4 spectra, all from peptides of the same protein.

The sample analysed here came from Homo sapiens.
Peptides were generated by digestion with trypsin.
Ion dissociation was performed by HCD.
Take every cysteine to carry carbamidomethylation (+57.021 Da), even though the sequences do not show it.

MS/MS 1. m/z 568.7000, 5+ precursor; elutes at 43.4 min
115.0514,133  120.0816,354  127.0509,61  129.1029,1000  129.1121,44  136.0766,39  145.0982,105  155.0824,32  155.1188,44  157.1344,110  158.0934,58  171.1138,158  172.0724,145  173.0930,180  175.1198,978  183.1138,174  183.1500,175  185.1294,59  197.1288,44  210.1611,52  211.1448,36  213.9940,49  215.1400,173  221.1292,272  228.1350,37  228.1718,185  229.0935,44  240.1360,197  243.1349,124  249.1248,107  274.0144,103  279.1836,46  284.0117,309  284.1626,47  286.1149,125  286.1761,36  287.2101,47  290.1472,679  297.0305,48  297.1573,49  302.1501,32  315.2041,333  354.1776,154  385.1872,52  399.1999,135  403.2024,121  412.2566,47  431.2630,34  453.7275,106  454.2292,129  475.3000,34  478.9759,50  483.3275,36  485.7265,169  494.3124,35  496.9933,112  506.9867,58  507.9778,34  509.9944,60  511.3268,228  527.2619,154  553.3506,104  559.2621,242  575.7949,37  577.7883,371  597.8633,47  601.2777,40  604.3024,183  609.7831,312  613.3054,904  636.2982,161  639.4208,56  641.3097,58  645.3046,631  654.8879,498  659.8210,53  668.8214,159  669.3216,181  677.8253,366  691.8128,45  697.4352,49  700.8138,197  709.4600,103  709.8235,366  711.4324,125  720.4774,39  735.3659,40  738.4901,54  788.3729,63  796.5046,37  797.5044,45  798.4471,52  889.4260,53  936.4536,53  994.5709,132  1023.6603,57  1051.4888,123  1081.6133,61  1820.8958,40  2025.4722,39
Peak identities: y1 +R = 175.1198 | y2 +D = 290.1472 | y7²⁺ = 485.7265 | y8²⁺ +F = 559.2621 | y9²⁺ +T = 609.7831 | y10²⁺ +A = 645.3046 | y11²⁺ +E = 709.8235 | b2 +KV = 228.1718 | b3 +S = 315.2041 | b4 +P = 412.2566 | b5 +V = 511.3268 | b6 +K = 639.4208 | b7 +V = 738.4901 | b10 +TAL = 1023.6603 | b13²⁺ +GGG = 597.8633 | b14²⁺ +N = 654.8879 | b15²⁺ +L = 711.4324 | y1-NH3 = 158.0934 | y7-CH4SO²⁺ = 453.7275 | y8-CH4SO²⁺ = 527.2619 | y9-CH4SO²⁺ = 577.7883 | y9-NH3²⁺ = 601.2777 | y10-CH4SO²⁺ = 613.3054 | y10-H2O²⁺ = 636.2982 | y11-CH4SO²⁺ = 677.8253 | y11-H2O²⁺ = 700.8138 | b2-H2O = 210.1611 | b2-NH3 = 211.1448 | b7-H2O = 720.4774 | a3 = 287.2101 | a5 = 483.3275 | GG internal = 115.0514 | TA-CO internal = 145.0982 | TA-H2O internal = 155.0824 | AL-CO internal = 157.1344 | LG internal = 171.1138 | GN internal = 172.0724 | TA internal = 173.0930 | AL internal = 185.1294 | PV internal = 197.1288 | LE-CO internal = 215.1400 | TF-CO internal = 221.1292 | NL internal = 228.1350 | GGN internal = 229.0935 | LE internal = 243.1349 | TF internal = 249.1248 | VSP internal = 284.1626 | GGGN internal = 286.1149 | TAL internal = 286.1761 | immonium F = 120.0816
Best candidate: KVSPVKVTALGGGNLEATFTFM[Oxidation]REDR
Confidence: good, 90%

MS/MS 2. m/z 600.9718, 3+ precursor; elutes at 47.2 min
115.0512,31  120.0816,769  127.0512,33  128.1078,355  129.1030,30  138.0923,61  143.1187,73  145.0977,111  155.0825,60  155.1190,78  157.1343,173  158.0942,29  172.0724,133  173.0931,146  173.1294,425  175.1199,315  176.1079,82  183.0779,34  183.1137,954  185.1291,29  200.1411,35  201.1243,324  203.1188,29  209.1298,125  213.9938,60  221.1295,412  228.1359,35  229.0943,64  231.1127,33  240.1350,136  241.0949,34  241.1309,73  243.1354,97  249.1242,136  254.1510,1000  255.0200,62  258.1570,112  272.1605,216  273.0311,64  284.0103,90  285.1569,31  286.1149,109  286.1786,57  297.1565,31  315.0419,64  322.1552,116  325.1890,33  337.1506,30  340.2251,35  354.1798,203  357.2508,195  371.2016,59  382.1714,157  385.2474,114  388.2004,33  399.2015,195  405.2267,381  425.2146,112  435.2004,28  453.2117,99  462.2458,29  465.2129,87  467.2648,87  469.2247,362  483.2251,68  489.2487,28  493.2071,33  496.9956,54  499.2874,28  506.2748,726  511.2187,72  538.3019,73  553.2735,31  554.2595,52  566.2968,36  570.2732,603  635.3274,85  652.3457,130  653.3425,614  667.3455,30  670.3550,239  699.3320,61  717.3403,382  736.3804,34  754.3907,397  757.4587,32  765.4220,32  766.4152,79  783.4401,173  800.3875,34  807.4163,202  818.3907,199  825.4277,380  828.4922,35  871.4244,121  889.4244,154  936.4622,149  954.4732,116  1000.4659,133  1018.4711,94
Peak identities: y1 +R = 175.1199 | y2 +M[Oxidation] = 322.1552 | y3 +F = 469.2247 | y4 +T = 570.2732 | y5 +F = 717.3403 | y6 +T = 818.3907 | y7 +A = 889.4244 | y8 +E = 1018.4711 | b2 +VT = 201.1243 | b3 +A = 272.1605 | b4 +L = 385.2474 | b6 +GG = 499.2874 | b8 +GN = 670.3550 | b9 +L = 783.4401 | y1-NH3 = 158.0942 | y2-CH4SO = 258.1570 | y3-CH4SO = 405.2267 | y4-CH4SO = 506.2748 | y5-CH4SO = 653.3425 | y5-H2O = 699.3320 | y6-CH4SO = 754.3907 | y6-H2O = 800.3875 | y7-CH4SO = 825.4277 | y7-H2O = 871.4244 | y8-CH4SO = 954.4732 | y8-H2O = 1000.4659 | b2-H2O = 183.1137 | b3-H2O = 254.1510 | b7-H2O = 538.3019 | b8-H2O = 652.3457 | b9-H2O = 765.4220 | b9-NH3 = 766.4152 | a2 = 173.1294 | a4 = 357.2508 | GG internal = 115.0512 | TA-CO internal = 145.0977 | TA-H2O internal = 155.0825 | AL-CO internal = 157.1343 | GN internal = 172.0724 | TA internal = 173.0931 | AL internal = 185.1291 | NL-CO internal = 200.1411 | TF-CO internal = 221.1295 | NL internal = 228.1359 | GGN internal = 229.0943 | TF-H2O internal = 231.1127 | LE internal = 243.1354 | TF internal = 249.1242 | GNL internal = 285.1569 | GGGN internal = 286.1149 | TAL internal = 286.1786 | immonium F = 120.0816
Best candidate: VTALGGGNLEATFTFM[Oxidation]R
Confidence: firm, 99%

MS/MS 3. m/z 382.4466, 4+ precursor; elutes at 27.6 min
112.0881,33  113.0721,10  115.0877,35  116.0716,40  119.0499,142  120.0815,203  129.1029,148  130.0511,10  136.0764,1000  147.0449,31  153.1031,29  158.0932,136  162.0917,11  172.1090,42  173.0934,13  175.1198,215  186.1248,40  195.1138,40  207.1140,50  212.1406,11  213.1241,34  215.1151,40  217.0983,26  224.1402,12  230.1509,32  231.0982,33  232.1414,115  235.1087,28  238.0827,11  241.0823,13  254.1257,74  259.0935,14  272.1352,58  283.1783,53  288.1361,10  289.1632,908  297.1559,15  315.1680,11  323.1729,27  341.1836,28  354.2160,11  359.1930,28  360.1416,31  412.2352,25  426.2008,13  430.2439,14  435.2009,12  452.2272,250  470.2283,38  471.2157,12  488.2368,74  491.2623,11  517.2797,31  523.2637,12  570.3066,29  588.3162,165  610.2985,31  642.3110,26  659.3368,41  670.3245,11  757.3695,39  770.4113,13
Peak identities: y1 +R = 175.1198 | y2 +G = 232.1414 | y3 +G = 289.1632 | y4 +Y = 452.2272 | y5 +A = 523.2637 | y6 +S = 610.2985 | y7 +F = 757.3695 | b2 +KT = 230.1509 | b3 +E = 359.1930 | b4 +E = 488.2368 | b6 +PG = 642.3110 | b7 +K = 770.4113 | y1-NH3 = 158.0932 | y2-NH3 = 215.1151 | y3-NH3 = 272.1352 | y4-NH3 = 435.2009 | b2-H2O = 212.1406 | b2-NH3 = 213.1241 | b3-H2O = 341.1836 | b4-H2O = 470.2283 | b4-NH3 = 471.2157 | GK internal = 186.1248 | FS-CO internal = 207.1140 | FS-H2O internal = 217.0983 | TE internal = 231.0982 | FS internal = 235.1087 | EE-H2O internal = 241.0823 | EE internal = 259.0935 | PGK internal = 283.1783 | TEE internal = 360.1416 | PGKF internal = 430.2439 | PGKFS internal = 517.2797 | PGKFSA internal = 588.3162 | immonium R-NH3 = 112.0881 | immonium F = 120.0815 | immonium Y = 136.0764
Best candidate: KTEEPGKFSAYGGR
Confidence: firm, 99%

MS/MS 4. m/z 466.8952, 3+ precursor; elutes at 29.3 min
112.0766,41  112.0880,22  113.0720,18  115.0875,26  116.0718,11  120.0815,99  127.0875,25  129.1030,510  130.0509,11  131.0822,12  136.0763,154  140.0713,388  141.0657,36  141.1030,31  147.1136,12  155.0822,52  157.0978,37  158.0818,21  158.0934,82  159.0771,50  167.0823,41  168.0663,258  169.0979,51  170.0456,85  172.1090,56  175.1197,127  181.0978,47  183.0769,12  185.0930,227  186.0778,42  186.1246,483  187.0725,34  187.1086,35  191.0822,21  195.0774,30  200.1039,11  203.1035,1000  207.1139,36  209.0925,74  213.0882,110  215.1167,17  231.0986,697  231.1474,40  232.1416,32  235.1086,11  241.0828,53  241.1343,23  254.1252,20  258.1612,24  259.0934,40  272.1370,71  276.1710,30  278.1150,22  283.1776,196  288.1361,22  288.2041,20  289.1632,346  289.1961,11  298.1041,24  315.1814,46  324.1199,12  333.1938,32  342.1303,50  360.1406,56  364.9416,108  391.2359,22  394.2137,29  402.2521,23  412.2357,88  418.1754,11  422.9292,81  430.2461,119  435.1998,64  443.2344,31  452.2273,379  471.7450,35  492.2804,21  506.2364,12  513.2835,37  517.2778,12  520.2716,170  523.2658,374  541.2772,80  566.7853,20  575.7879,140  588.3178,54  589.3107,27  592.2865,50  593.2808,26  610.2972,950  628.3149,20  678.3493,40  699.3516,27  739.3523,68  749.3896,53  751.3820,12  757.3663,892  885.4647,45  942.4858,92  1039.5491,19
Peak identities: y1 +R = 175.1197 | y2 +G = 232.1416 | y3 +G = 289.1632 | y4 +Y = 452.2273 | y5 +A = 523.2658 | y6 +S = 610.2972 | y7 +F = 757.3663 | y8 +K = 885.4647 | y8²⁺ = 443.2344 | y9 +G = 942.4858 | y9²⁺ = 471.7450 | y10²⁺ +P = 520.2716 | b2 +TE = 231.0986 | b3 +E = 360.1406 | y1-NH3 = 158.0934 | y2-NH3 = 215.1167 | y3-NH3 = 272.1370 | y4-NH3 = 435.1998 | y5-NH3 = 506.2364 | y6-H2O = 592.2865 | y7-H2O = 739.3523 | y11-H2O²⁺ = 575.7879 | b2-H2O = 213.0882 | b3-H2O = 342.1303 | a2 = 203.1035 | PG-CO internal = 127.0875 | SA-CO internal = 131.0822 | SA-H2O internal = 141.0657 | PG internal = 155.0822 | SA internal = 159.0771 | GK internal = 186.1246 | FS-CO internal = 207.1139 | FS internal = 235.1086 | EE-H2O internal = 241.0828 | EE internal = 259.0934 | KF internal = 276.1710 | YGG internal = 278.1150 | PGK internal = 283.1776 | GKF internal = 333.1938 | PGKF internal = 430.2461 | PGKFS internal = 517.2778 | PGKFSA internal = 588.3178 | immonium R-NH3 = 112.0880 | immonium F = 120.0815 | immonium Y = 136.0763
Best candidate: TEEPGKFSAYGGR
Confidence: firm, 99%

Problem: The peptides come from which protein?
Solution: Odorant-binding protein 2a (OBP2A, Q9NY56).

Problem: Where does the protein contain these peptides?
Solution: KVSPVKVTALGGGNLEATFTFMREDR (48-73), VTALGGGNLEATFTFMR (54-70), KTEEPGKFSAYGGR (83-96), TEEPGKFSAYGGR (84-96).

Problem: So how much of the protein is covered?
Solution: Covered: 40 of 170 residues = 24%.